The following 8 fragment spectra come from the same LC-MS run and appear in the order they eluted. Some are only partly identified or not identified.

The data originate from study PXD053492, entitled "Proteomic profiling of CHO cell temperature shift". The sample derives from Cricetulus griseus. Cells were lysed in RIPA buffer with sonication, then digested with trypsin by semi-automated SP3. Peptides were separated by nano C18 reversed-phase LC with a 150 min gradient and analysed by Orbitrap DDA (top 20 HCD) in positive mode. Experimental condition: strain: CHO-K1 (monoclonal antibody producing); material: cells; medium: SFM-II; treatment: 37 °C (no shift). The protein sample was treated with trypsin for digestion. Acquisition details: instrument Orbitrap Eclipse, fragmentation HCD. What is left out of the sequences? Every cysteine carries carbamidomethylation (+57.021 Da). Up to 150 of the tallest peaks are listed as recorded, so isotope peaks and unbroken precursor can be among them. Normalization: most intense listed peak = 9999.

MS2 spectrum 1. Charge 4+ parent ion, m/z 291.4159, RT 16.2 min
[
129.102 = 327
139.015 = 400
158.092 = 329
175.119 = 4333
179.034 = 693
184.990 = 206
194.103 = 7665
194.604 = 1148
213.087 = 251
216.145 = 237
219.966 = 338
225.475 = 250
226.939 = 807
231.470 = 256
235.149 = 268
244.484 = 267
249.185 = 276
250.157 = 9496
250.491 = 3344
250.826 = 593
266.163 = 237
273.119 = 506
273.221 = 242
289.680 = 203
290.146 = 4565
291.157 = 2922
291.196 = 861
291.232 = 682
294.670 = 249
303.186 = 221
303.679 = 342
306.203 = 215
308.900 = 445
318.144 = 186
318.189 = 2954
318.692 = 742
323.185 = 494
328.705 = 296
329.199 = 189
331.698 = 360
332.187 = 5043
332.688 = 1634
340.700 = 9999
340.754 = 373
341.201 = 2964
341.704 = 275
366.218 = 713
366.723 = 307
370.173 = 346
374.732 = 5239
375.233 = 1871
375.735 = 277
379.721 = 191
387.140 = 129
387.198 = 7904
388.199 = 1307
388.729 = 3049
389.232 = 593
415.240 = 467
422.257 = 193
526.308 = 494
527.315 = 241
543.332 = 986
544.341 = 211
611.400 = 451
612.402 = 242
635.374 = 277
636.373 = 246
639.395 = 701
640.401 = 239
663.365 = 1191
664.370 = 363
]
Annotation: y4+ = 526.308; y5+ +H = 663.365; y5++ = 332.187; y6++ +L = 388.729; y5-H2O++ = 323.185; y6-H2O++ = 379.721; y5++ M+1 = 332.688; y6++ M+1 = 389.232; y4+ M+1 = 527.315; y5+ M+1 = 664.370
Possible identities:
- LWSLHEHIK	80%
Measured neutral mass: 1161.634 Da

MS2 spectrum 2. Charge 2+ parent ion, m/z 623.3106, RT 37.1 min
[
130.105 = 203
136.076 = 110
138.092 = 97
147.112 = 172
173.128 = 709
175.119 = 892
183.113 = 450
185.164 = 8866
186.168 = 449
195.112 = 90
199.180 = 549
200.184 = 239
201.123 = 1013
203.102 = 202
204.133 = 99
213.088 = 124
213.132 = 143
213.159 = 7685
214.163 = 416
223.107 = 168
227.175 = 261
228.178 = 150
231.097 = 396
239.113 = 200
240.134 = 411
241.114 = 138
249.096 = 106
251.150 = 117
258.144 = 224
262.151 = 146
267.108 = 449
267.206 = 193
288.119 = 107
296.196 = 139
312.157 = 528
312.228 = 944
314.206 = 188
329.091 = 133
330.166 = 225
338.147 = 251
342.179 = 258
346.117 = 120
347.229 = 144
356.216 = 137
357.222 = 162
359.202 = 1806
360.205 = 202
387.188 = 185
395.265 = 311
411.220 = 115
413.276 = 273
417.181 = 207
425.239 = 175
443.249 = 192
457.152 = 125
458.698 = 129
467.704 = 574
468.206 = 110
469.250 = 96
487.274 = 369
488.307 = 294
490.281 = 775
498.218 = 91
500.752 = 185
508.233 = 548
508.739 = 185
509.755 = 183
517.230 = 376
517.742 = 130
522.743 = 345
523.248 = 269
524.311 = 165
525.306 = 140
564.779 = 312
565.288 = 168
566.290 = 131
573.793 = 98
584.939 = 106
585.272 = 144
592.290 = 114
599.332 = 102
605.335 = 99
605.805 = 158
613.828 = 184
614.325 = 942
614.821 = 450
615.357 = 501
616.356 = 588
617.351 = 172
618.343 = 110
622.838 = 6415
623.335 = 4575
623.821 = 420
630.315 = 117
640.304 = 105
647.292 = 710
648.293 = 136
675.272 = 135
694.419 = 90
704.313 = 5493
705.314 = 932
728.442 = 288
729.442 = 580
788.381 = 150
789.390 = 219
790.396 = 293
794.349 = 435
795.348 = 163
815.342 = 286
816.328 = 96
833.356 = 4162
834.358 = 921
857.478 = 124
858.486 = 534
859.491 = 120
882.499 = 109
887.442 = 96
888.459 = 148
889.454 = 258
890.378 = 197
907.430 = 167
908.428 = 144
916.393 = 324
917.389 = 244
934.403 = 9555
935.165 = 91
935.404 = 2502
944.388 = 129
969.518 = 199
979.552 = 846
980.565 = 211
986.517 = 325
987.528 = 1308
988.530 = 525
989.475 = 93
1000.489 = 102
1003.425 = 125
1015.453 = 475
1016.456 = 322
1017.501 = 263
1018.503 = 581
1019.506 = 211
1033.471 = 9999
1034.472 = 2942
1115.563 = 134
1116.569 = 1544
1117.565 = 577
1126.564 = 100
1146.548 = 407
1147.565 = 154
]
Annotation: y1+ +R = 175.119; y2+ +S = 262.151; y3+ +P = 359.202; y5+ +CQ = 647.292; y6+ +G = 704.313; y7+ +E = 833.356; y7++ = 417.181; y8+ +T = 934.403; y8++ = 467.704; y9+ +V = 1033.471; y10+ +I = 1146.548; b2+ +VI = 213.159; b3+ +V = 312.228; b4+ +T = 413.276; b6+ +EG = 599.332; y3-NH3+ = 342.179; y4-H2O+ = 469.250; y7-H2O+ = 815.342; y7-NH3+ = 816.328; y8-H2O+ = 916.393; y8-H2O++ = 458.698; y9-H2O+ = 1015.453; y9-H2O++ = 508.233; y10-H2O++ = 564.779; b4-H2O+ = 395.265; b5-H2O+ = 524.311; a2+ = 185.164; internal VT-CO = 173.128; internal VT-H2O = 183.113; internal VT = 201.123; internal TE-CO = 203.102; internal TE-H2O = 213.088; internal TE = 231.097; internal TEG = 288.119; internal IVT-H2O = 296.196; internal VTE-H2O = 312.157; internal IVT = 314.206; internal VTE = 330.166; internal GCQ = 346.117; internal VTEG = 387.188; internal IVTE = 443.249; a2+ M+1 = 186.168; b2+ M+1 = 214.163; y3+ M+1 = 360.205; y8++ M+1 = 468.206; y9-H2O++ M+1 = 508.739; y5+ M+1 = 648.293; y6+ M+1 = 705.314; y7+ M+1 = 834.358; y8-H2O+ M+1 = 917.389; y8+ M+1 = 935.404; y9-H2O+ M+1 = 1016.456; y9+ M+1 = 1034.472
Possible identities:
- VIVTEGCQPSR	90%
Error: -9.4 ppm | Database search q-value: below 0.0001 | Measured neutral mass: 1244.607 Da

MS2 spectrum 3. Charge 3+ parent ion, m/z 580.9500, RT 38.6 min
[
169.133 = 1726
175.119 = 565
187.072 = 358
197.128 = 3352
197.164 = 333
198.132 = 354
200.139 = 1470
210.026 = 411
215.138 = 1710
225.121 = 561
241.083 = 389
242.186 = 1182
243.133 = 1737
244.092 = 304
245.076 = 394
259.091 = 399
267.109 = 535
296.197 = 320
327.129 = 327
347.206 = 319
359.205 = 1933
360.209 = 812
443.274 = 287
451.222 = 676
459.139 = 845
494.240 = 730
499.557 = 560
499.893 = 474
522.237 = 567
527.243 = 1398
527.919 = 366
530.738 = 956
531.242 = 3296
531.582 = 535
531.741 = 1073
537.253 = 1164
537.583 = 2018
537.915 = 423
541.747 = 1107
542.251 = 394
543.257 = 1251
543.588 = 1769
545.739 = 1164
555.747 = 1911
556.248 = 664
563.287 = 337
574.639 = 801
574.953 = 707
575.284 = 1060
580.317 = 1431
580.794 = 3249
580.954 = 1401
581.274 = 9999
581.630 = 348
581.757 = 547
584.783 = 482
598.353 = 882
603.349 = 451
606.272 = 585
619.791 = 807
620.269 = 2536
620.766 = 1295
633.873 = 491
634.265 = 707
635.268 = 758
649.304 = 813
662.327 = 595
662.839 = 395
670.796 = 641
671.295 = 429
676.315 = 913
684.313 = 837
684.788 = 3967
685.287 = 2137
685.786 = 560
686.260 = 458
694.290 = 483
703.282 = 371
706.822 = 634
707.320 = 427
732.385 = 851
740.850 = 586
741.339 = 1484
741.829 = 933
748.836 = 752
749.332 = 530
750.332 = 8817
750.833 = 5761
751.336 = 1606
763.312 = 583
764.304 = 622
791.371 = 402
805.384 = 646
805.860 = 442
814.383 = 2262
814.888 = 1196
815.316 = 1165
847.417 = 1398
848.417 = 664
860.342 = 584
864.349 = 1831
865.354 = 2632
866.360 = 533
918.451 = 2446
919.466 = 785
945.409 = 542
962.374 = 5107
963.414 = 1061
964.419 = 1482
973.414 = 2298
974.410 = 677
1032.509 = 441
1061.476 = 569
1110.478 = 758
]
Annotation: y4+ = 527.243; y9++ = 584.783; y10++ +E = 649.304; y11++ +D = 706.822; y12++ +S = 750.332; y13++ +K = 814.383; y13+++ = 543.257; b2+ +LK = 242.186; b12++ = 740.850; b13++ +E = 805.384; y2-H2O+ = 243.133; y12-H2O++ = 741.339; y12-NH3++ = 741.829; y13-NH3++ = 805.860; precursor-H2O+++ = 574.953; precursor-NH3+++ = 575.284; precursor+++ = 580.954; y13+++ M+1 = 543.588; y11++ M+1 = 707.320; y12++ M+1 = 750.833; y12++ M+2 = 751.336; y13++ M+1 = 814.888
Possible identities:
- LKSDEDREQIHEEL	99%
Error: -2.5 ppm | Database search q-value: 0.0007 | Protein's organism: Cricetulus griseus | Measured neutral mass: 1739.828 Da

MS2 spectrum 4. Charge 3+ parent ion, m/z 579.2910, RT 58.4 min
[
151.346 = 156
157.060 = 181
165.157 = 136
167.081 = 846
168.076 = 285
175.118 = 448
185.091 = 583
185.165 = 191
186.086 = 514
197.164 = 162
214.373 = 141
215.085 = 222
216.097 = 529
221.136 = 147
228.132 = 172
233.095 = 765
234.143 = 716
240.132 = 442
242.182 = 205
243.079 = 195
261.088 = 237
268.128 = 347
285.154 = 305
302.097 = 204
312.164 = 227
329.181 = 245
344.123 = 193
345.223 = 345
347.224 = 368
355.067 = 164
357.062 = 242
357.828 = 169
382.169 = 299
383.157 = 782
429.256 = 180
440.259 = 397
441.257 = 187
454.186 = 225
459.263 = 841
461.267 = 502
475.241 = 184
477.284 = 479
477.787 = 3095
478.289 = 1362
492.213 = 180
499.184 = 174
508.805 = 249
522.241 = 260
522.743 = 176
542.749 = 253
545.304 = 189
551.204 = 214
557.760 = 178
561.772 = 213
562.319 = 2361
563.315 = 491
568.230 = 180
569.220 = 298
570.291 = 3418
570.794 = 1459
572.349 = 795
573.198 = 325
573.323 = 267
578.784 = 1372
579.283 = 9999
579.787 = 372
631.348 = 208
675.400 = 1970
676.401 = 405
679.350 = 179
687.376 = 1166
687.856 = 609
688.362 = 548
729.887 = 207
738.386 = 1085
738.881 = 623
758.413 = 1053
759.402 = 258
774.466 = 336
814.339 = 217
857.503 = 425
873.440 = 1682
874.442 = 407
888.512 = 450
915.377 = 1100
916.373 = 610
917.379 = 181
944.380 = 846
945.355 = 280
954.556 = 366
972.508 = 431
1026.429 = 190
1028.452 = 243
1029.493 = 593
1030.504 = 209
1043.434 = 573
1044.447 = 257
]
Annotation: y2+ +SK = 234.143; y3+ +L = 347.224; y4+ +N = 461.267; y5+ +T = 562.319; y6+ +I = 675.400; y7+ +V = 774.466; y8+ +N = 888.512; y9++ +K = 508.805; y10++ +E = 573.323; y12++ +ND = 687.856; y13++ +T = 738.386; b2+ +EM = 261.088; y12-NH3++ = 679.350; y13-NH3++ = 729.887; b2-H2O+ = 243.079; b3-H2O+ = 344.123; b5-H2O+ = 573.198; b8-H2O+ = 944.380; b8-NH3+ = 945.355; b9-H2O+ = 1043.434; a2+ = 233.095; precursor+++ = 579.283; internal ITN = 329.181; y6+ M+1 = 676.401; y12++ M+1 = 688.362
Possible identities:
- EMTNDEKNVITNLSK	90%
Error: +3.1 ppm | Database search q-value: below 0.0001 | Measured neutral mass: 1734.851 Da

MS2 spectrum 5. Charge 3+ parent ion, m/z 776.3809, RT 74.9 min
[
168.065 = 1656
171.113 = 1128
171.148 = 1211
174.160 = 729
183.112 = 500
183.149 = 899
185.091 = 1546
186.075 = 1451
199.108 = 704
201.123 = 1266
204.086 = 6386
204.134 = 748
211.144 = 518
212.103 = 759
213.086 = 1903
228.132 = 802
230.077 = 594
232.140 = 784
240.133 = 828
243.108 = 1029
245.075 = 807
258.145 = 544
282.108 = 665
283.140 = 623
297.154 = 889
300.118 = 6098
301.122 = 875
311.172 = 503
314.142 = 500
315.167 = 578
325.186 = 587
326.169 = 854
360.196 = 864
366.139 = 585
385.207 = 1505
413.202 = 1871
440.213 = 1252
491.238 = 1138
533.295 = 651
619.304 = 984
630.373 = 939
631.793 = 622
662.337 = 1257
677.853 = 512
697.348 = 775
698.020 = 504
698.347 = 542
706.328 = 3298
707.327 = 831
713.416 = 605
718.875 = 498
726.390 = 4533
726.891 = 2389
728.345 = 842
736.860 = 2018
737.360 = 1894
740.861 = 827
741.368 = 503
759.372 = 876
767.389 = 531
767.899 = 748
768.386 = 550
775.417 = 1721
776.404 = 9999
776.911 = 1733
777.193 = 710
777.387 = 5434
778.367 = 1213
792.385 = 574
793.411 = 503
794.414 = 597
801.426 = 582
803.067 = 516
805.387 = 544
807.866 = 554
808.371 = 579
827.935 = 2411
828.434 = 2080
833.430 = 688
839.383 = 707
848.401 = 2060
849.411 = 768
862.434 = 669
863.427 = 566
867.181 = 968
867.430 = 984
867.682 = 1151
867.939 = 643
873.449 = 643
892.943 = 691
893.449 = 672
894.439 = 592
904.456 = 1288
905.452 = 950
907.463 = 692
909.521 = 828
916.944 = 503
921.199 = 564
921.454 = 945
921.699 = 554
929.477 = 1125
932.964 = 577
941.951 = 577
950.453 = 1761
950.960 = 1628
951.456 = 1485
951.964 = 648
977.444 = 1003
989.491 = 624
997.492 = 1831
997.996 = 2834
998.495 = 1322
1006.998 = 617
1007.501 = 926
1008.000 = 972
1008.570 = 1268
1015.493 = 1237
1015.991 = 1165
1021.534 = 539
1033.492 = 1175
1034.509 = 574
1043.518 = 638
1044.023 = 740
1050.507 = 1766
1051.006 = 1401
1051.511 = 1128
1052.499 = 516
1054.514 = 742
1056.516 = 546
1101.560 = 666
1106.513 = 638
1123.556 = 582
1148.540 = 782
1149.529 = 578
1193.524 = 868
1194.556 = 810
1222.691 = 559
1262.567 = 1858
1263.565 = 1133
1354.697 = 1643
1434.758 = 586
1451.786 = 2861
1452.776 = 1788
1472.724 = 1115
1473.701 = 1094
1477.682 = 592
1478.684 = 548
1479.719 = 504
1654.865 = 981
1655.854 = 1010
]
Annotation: y2+ +GR = 232.140; y3+ +Q = 360.196; y4+ +M = 491.238; y5+ +Q = 619.304; y6+ +S = 706.328; y8+ +AA = 848.401; y9+ +E = 977.444; y11+ +SE = 1193.524; y14+ +GNL = 1477.682; y15++ +H = 807.866; y18++ +SVV = 950.453; y19++ +I = 1006.998; y20++ +S = 1050.507; b3+ +AGV = 228.132; b4+ +S = 315.167; b8+ = 713.416; b11+ +HGN = 1021.534; b15+ = 1479.719; y18-NH3++ = 941.951; y19-H2O++ = 997.996; b4-H2O+ = 297.154; b16-NH3++ = 767.389; y6+ M+1 = 707.327; y15++ M+1 = 808.371; y8+ M+1 = 849.411; y18++ M+1 = 950.960; y18++ M+2 = 951.456; y18++ M+3 = 951.964; y19-H2O++ M+1 = 998.495; y19++ M+1 = 1007.501; y19++ M+2 = 1008.000; y20++ M+1 = 1051.006; y20++ M+2 = 1051.511; y14+ M+1 = 1478.684
Possible identities:
- AGVSISVVHGNLSEEAASQMQGR	99%
Error: -5.4 ppm | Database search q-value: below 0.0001 | Measured neutral mass: 2326.121 Da

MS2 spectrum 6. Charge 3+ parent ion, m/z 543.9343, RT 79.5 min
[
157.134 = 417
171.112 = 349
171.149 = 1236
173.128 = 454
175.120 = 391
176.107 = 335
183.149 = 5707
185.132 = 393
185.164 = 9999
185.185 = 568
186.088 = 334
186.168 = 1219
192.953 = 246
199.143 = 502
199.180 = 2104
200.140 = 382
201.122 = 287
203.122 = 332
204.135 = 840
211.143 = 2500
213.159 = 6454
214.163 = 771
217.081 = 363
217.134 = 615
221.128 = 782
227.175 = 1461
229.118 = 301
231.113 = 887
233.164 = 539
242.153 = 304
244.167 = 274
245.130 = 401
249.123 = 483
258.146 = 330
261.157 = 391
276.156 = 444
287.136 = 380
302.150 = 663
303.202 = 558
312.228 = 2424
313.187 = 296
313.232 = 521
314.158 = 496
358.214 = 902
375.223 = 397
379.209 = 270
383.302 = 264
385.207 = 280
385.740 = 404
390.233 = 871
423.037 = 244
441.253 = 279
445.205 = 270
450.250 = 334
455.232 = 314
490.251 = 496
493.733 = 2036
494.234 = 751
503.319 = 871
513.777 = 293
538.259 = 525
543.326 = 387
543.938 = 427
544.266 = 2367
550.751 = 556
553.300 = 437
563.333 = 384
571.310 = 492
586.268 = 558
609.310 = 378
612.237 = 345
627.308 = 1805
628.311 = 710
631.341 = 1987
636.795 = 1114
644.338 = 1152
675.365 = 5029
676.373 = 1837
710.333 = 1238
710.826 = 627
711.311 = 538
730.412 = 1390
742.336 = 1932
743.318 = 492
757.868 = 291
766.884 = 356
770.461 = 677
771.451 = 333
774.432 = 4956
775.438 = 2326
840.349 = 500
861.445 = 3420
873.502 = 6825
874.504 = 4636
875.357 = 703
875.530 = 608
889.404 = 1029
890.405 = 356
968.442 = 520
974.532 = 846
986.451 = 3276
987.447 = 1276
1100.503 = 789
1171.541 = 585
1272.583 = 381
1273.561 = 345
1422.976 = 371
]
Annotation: y2+ +EK = 276.156; y3+ +V = 375.223; y4+ +D = 490.251; y5+ +H = 627.308; y5++ = 314.158; y6+ +D = 742.336; y7+ +F = 889.404; y7++ = 445.205; y8+ +P = 986.451; y8++ = 493.733; y9+ +N = 1100.503; y9++ = 550.751; y10+ +A = 1171.541; y10++ = 586.268; y11+ +T = 1272.583; y11++ = 636.795; y12++ +F = 710.333; b2+ +PL = 211.143; b3+ +F = 358.214; b6+ +TAN = 644.338; y2-H2O+ = 258.146; y8-H2O+ = 968.442; y13-H2O++ = 757.868; b4-H2O+ = 441.253; a2+ = 183.149; precursor-NH3+++ = 538.259; precursor+++ = 543.938; internal TAN = 287.136; internal PFDHD = 612.237; internal PFDHDV = 711.311; y8++ M+1 = 494.234; y5+ M+1 = 628.311; y7+ M+1 = 890.405; y8+ M+1 = 987.447
Possible identities:
- PLFTANPFDHDVEK	99%
Error: -1.5 ppm | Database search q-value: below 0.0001 | Measured neutral mass: 1628.781 Da
Another precursor seems to contribute: VIVVGDLSVGK [z=2] - y2+ = 204.135; b2+ = 213.159; y3+ = 303.202; b3+ = 312.228; y4+ = 390.233; y5+ = 503.319; y7+ = 675.365; y8+ = 774.432; y9+ = 873.502

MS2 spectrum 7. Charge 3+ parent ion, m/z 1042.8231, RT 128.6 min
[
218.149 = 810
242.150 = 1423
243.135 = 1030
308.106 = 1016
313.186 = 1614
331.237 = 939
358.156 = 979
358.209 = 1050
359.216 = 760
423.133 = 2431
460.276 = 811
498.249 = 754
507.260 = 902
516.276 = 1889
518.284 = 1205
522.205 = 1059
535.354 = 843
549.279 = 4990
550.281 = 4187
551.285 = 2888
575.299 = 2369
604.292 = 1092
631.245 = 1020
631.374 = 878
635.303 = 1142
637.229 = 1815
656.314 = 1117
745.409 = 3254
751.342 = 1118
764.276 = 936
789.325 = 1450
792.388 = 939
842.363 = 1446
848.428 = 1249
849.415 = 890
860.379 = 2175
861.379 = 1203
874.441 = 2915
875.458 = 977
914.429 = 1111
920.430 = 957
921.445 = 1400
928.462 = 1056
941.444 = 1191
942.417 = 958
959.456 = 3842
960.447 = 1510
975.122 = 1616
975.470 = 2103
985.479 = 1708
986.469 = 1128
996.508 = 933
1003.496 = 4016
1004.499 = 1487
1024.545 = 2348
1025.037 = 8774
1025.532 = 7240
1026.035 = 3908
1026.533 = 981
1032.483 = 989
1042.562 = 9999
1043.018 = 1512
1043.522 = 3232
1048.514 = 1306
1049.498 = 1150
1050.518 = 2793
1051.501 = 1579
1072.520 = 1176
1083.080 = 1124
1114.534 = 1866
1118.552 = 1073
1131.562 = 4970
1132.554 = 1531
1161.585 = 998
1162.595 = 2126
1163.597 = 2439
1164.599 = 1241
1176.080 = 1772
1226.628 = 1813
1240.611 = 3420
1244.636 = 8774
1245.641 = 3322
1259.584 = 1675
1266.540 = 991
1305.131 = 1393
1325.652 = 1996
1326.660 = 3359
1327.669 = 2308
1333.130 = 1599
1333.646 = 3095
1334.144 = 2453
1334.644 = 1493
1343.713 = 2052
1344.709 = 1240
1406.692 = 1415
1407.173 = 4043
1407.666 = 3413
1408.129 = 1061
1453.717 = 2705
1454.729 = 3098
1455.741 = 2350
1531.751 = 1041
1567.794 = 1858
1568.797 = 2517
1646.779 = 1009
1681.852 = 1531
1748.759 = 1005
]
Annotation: y2+ +AK = 218.149; y3+ +L = 331.237; y4+ +E = 460.276; y5+ +D = 575.299; y7+ +GI = 745.409; y8+ +E = 874.441; y9+ +E = 1003.496; y10+ +Q = 1131.562; y11+ +I = 1244.636; y12+ +V = 1343.713; y15+ +DST = 1646.779; b2+ +EL = 243.135; b8+ = 860.379; b9+ +V = 959.456; b11+ +CF = 1266.540; y9-H2O+ = 985.479; y9-NH3+ = 986.469; y10-NH3+ = 1114.534; y11-H2O+ = 1226.628; y12-NH3+ = 1326.660; b6-H2O+ = 656.314; b8-H2O+ = 842.363; b9-H2O+ = 941.444; internal CFD = 423.133; internal VCFD = 522.205; b8+ M+1 = 861.379; y9+ M+1 = 1004.499; y11+ M+1 = 1245.641; y12-NH3+ M+1 = 1327.669; y12+ M+1 = 1344.709
Possible identities:
- ELLCSADAVCFDVDSTVIQEEGIDELAK	99%
Error: +1.7 ppm | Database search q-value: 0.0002 | Measured neutral mass: 3125.447 Da

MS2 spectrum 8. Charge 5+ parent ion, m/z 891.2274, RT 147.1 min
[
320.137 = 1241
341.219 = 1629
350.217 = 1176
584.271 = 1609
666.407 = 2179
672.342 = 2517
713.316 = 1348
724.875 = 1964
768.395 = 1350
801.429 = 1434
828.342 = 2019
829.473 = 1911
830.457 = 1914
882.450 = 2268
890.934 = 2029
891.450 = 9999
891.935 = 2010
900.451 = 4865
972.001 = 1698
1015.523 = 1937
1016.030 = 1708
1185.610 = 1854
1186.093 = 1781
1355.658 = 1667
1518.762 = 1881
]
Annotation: y6+ = 666.407; y7+ +Y = 829.473; y17++ = 972.001; y18++ +S = 1015.523; b6+ = 672.342; b8+ +LD = 900.451; y10-NH3+ = 1185.610; y24-NH3++ = 1355.658; b7-NH3+ = 768.395; b8-H2O+ = 882.450; y18++ M+1 = 1016.030
Possible identities:
- QALDMILDLEPDEELEDNPNQSDLIEQAAEMLYGLIHAR	60%
Measured neutral mass: 4451.101 Da